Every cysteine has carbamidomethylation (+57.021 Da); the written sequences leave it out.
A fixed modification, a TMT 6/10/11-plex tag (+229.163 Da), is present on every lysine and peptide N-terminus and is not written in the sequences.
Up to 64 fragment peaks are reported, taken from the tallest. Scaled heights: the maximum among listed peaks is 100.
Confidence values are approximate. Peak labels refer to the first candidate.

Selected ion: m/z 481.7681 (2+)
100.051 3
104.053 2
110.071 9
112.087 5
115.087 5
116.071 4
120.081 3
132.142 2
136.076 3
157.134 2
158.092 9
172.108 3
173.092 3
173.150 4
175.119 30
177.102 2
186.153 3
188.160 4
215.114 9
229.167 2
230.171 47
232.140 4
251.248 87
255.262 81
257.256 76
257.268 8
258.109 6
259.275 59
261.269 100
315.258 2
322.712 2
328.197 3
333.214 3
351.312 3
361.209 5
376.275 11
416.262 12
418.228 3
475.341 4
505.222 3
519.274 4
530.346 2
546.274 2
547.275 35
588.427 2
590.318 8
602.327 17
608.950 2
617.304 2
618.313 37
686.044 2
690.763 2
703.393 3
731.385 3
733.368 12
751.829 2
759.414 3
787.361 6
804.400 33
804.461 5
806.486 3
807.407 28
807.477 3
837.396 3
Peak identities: 104.053 is immonium M; 112.087 is immonium R-NH3; 158.092 is y(1)-NH3+; 175.119 is y(1)+; 215.114 is y(2)-NH3+; 230.171 is cleaved tag; 232.140 is y(2)+; 258.109 is internal-GEA; 328.197 is y(3)-NH3+; 333.214 is a(1)+; 361.209 is b(1)+; 416.262 is y(4)+; 418.228 is b(2)+; 519.274 is a(3)+; 547.275 is b(3)+; 590.318 is a(4)+; 602.327 is y(6)+; 618.313 is b(4)+; 731.385 is b(5)+
Interpretation: MGEALGR
Match confidence: 0.98
Other contenders: none
Modifications: only the fixed ones
Elemental formula: C37[13C]4H72N11[15N]O12S
Calculated monoisotopic mass: 961.5218 Da
Matched intensity: 29%
Backbone bonds with an ion: 6 of 6
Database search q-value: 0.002
Source protein: Prohibitin (MGAL_10B003470, A0A8B6BJW5)
Observed mass: 961.522 Da
Residues the ladder does not order: none

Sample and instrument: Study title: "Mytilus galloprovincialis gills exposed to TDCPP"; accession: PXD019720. The sample was sourced from Mytilus galloprovincialis. Sample details: run type: fraction series; material: gills; mixed conditions: control, solvent control (acetone) and TDCPP 10 µg/L at 7 and 28 days; extract: high pH reversed-phase peptide fraction; fraction: fraction 4. Digestion enzyme: trypsin. The peptides were measured on LTQ Orbitrap Elite.